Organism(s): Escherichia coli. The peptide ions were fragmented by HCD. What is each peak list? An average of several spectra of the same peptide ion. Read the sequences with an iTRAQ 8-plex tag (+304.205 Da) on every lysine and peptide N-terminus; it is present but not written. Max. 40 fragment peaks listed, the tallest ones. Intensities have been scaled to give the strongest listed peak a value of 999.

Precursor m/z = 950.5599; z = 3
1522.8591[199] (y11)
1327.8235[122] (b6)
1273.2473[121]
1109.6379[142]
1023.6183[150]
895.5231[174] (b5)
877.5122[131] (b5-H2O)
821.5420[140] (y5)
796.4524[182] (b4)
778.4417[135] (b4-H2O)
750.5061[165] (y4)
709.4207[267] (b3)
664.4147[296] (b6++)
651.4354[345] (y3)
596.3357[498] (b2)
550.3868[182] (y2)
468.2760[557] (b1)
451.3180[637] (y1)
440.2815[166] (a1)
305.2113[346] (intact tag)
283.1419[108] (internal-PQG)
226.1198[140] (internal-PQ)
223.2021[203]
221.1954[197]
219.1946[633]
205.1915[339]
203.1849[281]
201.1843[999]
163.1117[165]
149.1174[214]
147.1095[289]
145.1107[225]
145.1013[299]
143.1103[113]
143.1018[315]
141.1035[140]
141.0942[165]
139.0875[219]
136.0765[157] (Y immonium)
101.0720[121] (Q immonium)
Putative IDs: {"YQISVKPQGYQQAVTVK": "99%"}
Modifications: only the fixed ones
Formula: C109[13C]21H213N32[15N]3O35
Calculated monoisotopic mass: 2848.6579 Da
Intensity explained: 49%
Bond coverage: 11 of 16
Source protein: Outer membrane protein assembly factor BamC (bamC, P0A903)